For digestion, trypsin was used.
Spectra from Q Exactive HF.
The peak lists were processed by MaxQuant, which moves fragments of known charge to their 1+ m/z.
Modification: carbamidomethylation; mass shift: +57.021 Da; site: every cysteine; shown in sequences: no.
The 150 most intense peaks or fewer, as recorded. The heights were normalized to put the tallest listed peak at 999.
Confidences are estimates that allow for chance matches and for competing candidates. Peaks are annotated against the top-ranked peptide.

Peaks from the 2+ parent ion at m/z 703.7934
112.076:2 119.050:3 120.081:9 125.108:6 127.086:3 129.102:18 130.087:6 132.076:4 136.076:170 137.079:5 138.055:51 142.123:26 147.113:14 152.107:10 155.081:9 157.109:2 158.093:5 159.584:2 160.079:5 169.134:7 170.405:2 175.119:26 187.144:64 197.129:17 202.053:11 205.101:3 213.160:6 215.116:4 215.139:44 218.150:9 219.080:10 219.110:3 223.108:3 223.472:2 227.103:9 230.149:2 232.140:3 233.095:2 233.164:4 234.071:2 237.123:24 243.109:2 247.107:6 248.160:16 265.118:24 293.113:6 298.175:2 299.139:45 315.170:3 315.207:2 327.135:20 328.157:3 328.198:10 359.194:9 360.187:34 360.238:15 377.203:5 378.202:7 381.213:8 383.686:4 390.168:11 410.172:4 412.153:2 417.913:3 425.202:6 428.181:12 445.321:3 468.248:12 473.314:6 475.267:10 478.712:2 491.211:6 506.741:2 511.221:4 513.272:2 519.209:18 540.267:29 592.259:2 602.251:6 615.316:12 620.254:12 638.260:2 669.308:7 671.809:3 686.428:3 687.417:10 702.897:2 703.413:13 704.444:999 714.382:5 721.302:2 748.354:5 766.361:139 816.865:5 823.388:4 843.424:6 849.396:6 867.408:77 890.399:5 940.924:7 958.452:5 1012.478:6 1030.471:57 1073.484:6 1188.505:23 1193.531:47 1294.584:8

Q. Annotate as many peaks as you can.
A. imm F at 120.081, y1-H2O at 129.102, y1-NH3 at 130.087, imm Y at 136.076, imm Y 13C at 137.079, y1 at 147.113, b2-CH4SO at 155.081, y2 at 218.150, b2 at 219.080, y3 at 381.213, y4 at 468.248, internal DEVF at 491.211, y5 at 615.316, y6 at 714.382, y7 at 843.424, y8 at 958.452, y9 at 1073.484, y10 at 1188.505

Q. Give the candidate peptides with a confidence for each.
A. AM[Oxidation]DDDEVFSYAK
Reliability: secure, 99%

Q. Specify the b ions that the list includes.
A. b2.